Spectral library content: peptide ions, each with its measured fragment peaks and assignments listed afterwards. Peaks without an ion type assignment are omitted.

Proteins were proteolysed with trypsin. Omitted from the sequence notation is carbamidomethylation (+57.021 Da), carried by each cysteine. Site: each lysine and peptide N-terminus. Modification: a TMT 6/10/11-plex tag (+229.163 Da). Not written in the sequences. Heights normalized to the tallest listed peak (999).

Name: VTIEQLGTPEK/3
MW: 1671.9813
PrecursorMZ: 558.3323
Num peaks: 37
141.066 27 int GT-H2O
159.075 133 int GT
171.112 66 int LG
181.097 30 int TP-H2O
187.143 87 int TI-CO
197.129 74 int TI-H2O
199.106 149 int TP
215.137 28 int TI
227.102 54 int PE
230.169 534 cleaved tag
301.242 68 a(1)
301.689 114 y(3)++
329.239 128 b(1)
371.714 58 y(5)-H2O++
376.275 276 y(1)
430.283 197 b(2)
487.305 66 y(2)-H2O
505.317 340 y(2)
515.378 97 a(3)
525.362 34 b(3)-H2O
543.369 450 b(3)
552.327 44 parent-H2O+++
602.369 999 y(3)
644.414 151 a(4)
672.411 669 b(4)
685.411 43 y(4)-H2O
703.418 154 y(4)
742.427 242 y(5)-H2O
760.437 284 y(5)
772.474 154 a(5)
782.461 50 b(5)-H2O
800.468 647 b(5)
855.511 58 y(6)-H2O
873.517 29 y(6)
913.552 124 b(6)
970.574 148 b(7)
1071.622 27 b(8)
Estimated probability: 99%

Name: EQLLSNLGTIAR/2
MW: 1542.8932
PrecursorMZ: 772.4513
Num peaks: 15
112.086 307 immonium R-NH3
157.108 191 y(1)-H2O
175.118 999 y(1)
230.171 532 cleaved tag
359.211 503 b(1)
487.271 220 b(2)
600.355 999 b(3)
763.451 426 parent-H2O++
763.940 609 parent-NH3++
800.461 232 b(5)
831.472 244 y(8)
944.552 177 y(9)
1185.676 181 b(9)
1185.699 210 y(11)
1298.737 252 b(10)
Estimated probability: 99%